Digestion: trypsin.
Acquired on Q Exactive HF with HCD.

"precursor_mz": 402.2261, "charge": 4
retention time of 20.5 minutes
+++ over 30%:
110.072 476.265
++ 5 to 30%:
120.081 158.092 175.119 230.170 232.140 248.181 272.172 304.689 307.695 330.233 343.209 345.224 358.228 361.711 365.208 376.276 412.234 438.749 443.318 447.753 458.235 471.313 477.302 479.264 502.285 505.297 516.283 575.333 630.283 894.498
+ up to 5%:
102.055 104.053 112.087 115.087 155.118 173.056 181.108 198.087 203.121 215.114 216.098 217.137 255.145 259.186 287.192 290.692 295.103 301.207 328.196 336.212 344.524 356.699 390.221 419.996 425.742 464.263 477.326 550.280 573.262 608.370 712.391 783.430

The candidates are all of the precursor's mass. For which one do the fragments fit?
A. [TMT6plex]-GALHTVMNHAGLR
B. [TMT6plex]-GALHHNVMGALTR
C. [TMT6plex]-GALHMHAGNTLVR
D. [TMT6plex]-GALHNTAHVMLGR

Option: D; peptide: [TMT6plex]-GALHNTAHVMLGR.

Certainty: very high
Annotation:
  110.072 immonium H
  476.265 y4
  358.228 b2
  471.313 b3
  345.224 y3
  175.119 y1
  230.170 whole tag
  575.333 y5
  361.711 b5²⁺
  412.234 b6²⁺
  447.753 b7²⁺
  330.233 a2
  304.689 b4²⁺
  438.749 b7-H2O²⁺
  894.498 b7
  232.140 y2
  443.318 a3
  158.092 y1-NH3
  516.283 b8²⁺
  712.391 y6
  215.114 y2-NH3
  287.192 b1
  112.087 immonium R-NH3
  104.053 immonium M
  356.699 y6²⁺
  608.370 b4
  344.524 b8³⁺
  328.196 y3-NH3
  216.098 int(NT)
  198.087 int(NT-H2O)
  783.430 y7